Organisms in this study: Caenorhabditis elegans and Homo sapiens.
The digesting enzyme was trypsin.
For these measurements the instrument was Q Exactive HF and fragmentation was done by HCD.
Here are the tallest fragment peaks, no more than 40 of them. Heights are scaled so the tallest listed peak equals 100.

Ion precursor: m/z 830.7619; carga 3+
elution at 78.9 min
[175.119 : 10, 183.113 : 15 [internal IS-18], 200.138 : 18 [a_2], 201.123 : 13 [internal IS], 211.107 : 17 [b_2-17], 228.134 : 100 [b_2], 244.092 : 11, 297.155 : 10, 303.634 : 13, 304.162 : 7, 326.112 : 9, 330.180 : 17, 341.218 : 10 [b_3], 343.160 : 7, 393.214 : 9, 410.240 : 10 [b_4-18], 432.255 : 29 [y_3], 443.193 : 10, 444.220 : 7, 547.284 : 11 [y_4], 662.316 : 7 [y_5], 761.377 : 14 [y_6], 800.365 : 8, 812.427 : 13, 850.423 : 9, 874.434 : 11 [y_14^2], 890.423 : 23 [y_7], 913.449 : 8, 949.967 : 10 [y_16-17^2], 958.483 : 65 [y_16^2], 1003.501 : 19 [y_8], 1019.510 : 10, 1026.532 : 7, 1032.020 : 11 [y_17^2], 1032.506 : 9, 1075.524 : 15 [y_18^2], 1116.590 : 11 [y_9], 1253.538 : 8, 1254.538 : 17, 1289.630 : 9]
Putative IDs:
- LNISFPATGC[+57.0215]QK[+57.0215]LIEVDDERK [75%]
Precursor neutral mass: 2489.264 Da